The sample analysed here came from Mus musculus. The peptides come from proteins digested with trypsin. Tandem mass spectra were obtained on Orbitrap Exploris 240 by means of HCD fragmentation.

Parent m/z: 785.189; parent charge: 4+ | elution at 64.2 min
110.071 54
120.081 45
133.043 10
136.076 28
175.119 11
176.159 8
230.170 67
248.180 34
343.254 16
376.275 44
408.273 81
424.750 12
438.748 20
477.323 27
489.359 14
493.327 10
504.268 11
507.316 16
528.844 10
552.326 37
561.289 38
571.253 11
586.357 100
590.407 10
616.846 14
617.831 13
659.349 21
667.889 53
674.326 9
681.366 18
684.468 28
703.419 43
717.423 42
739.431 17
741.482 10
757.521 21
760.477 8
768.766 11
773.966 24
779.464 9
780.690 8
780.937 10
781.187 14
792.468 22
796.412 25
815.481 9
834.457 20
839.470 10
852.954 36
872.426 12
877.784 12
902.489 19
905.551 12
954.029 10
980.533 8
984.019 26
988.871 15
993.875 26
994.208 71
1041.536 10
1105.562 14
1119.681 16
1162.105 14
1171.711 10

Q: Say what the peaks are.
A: 136.076 imm. Y; 230.170 intact tag; 343.254 b1; 376.275 y1; 408.273 b3(2+); 477.323 y2; 493.327 b5(2+); 528.844 b6(2+); 552.326 y7(2+); 586.357 b7(2+); 616.846 y8(2+); 667.889 b8(2+); 681.366 y9(2+); 703.419 y4; 717.423 b9(2+); 768.766 b16(3+); 773.966 b10(2+); 780.690 parent-H2O(4+); 780.937 parent-NH3(4+); 781.187 parent-NH3(4+) isotope; 796.412 y11(2+); 815.481 b11-H2O(2+); 834.457 y5; 852.954 y12(2+); 902.489 y13(2+); 984.019 y14(2+); 1041.536 y15(2+); 1105.562 y17(2+); 1162.105 y18(2+); 1171.711 b7

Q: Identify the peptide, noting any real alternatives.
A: {"(tmt)-LK(tmt)DLGADYVLTEEELRMPETK(tmt)": "99%"}

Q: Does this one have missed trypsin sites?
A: Total missed: 2 (after K2 and R16).

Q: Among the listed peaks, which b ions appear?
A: b1, b3, b5, b6, b7, b8, b9, b10 and b16.